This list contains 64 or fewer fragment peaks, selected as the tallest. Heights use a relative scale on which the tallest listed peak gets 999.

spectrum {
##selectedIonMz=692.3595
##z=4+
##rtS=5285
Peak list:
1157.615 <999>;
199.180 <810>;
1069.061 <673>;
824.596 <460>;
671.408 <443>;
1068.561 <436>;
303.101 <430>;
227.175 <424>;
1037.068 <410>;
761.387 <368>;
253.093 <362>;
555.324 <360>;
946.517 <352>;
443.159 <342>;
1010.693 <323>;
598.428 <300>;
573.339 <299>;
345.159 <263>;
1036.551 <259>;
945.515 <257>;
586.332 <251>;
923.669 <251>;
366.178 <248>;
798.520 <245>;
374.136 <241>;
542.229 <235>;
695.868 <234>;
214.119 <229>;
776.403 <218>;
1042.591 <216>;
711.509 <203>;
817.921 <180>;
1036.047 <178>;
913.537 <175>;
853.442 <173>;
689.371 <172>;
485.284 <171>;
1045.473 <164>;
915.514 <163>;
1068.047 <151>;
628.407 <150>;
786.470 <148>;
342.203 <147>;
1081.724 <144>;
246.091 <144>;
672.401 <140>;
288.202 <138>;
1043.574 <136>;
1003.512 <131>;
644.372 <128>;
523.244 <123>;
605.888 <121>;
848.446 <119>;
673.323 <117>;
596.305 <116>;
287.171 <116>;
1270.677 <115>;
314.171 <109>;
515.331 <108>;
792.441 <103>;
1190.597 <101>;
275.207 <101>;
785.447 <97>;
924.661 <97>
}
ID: DHIIDDALVRLEMIAM[Oxidation]ENPADLKK
Conf.: 90%
Formula: C119H200N32O39S2
Theoretical neutral mass: 2765.4092 Da
Mass error: -0.1 ppm
Explained intensity: 17%
Bonds covered: 9 of 23
Source protein: Ubiquitin-protein ligase E3A (UBE3A, Q05086)
Species: Homo sapiens
Fragment ions:
275.207: y2 +KK
671.408: y6
785.447: y7 +N
253.093: b2 +DH
366.178: b3 +I
695.868: b12^2
761.387: b13^2 +M
817.921: b14^2 +I
853.442: b15^2 +A
1068.561: y10-CH4SO
Likely also present: IIDEDGLLNLIR/2 at m/z 692.40, with b2 227.175, y2 288.202, b3 342.203, y4 515.331, y7 798.520, y8 913.537, y9 1042.591, y10 1157.615

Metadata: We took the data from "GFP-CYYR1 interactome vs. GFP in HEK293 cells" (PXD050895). The sample under study is from Homo sapiens. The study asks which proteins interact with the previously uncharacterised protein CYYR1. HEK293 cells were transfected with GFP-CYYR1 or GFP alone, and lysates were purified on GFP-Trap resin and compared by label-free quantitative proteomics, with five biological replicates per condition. Sample conditions: strain: HEK293; material: cell lysate; extract: GFP-Trap affinity pull-down. The enzyme used for digestion was trypsin. The fragmentation method was HCD, and the measurements were made on Q Exactive HF-X.